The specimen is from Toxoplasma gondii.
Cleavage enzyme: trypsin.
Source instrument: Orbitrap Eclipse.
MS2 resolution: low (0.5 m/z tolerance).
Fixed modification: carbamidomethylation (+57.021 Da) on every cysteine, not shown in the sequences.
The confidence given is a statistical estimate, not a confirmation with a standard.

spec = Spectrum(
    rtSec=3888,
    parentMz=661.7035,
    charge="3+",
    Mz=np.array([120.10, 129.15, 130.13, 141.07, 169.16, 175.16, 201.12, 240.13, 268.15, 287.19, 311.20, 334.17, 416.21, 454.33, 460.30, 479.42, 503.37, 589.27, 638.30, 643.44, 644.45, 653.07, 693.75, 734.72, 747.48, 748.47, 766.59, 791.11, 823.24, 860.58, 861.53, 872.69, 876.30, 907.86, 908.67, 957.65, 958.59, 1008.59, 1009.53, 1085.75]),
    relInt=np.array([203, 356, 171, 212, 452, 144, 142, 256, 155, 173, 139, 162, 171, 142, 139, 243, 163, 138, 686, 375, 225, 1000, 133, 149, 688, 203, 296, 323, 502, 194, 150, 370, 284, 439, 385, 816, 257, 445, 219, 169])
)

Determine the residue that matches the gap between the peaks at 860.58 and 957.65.
Spacing 97.07 -> proline (P), residue mass 97.05.

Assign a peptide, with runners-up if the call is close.
  APAVLM(ox)VAEKPSIAETIAR | confident

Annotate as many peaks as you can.
y9 = 957.65, y18^3+ = 638.30, y15^2+ = 823.24, b2 = 169.16, y17^2+ = 907.86, y12^2+ = 643.44, y16^2+ = 872.69, y14^2+ = 766.59, y9 M+1 = 958.59, b3 = 240.13, y9^2+ = 479.42, a2 = 141.07, y8 = 860.58, y10 = 1085.75, y1 = 175.16, a4 = 311.20, y4 = 460.30, y5 = 589.27

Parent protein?
DNA topoisomerase (TGME49_264450, A0A125YU26), residues 2 to 20.

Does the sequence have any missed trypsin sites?
Missed cleavages: none.

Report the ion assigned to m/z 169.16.
m/z 169.16 = b2; the first 2 residues (AP), charge 1+.